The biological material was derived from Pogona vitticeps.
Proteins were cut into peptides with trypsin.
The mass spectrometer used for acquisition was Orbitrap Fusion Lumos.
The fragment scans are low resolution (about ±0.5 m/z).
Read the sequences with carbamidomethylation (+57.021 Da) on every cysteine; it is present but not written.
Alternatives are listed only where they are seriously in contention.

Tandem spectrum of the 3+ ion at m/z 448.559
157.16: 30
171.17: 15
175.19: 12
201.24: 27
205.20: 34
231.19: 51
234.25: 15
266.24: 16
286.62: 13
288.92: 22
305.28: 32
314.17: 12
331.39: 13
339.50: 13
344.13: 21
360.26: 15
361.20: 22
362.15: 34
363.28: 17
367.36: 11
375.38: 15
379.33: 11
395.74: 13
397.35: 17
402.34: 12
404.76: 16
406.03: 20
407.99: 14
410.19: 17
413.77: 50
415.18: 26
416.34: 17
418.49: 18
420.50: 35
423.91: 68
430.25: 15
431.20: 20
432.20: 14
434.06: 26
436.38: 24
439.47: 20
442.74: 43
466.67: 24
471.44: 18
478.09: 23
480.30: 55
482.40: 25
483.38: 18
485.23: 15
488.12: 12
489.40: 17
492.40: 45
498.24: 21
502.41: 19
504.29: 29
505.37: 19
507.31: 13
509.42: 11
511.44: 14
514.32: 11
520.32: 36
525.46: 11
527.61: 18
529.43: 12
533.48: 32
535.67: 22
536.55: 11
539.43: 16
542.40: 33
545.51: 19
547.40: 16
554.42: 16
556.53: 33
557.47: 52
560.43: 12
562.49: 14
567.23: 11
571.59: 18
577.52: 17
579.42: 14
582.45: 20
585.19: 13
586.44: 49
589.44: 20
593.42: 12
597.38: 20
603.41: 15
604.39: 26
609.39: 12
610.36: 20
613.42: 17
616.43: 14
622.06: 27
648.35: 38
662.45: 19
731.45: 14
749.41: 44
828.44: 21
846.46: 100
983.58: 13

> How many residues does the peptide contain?
12 amino acid residues.

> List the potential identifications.
TMKHPTDLDASK
Reliability: 0.99

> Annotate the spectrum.
205.20,a2
234.25,y2
305.28,y3
361.20,b3
375.38,y7^2+
423.91,y8^2+
442.74,precursor-H2O^3+
480.30,b4-H2O
492.40,y9^2+
498.24,b4
520.32,b9^2+
533.48,y5
556.53,y10^2+
622.06,y11^2+
648.35,y6
749.41,y7
846.46,y8
983.58,y9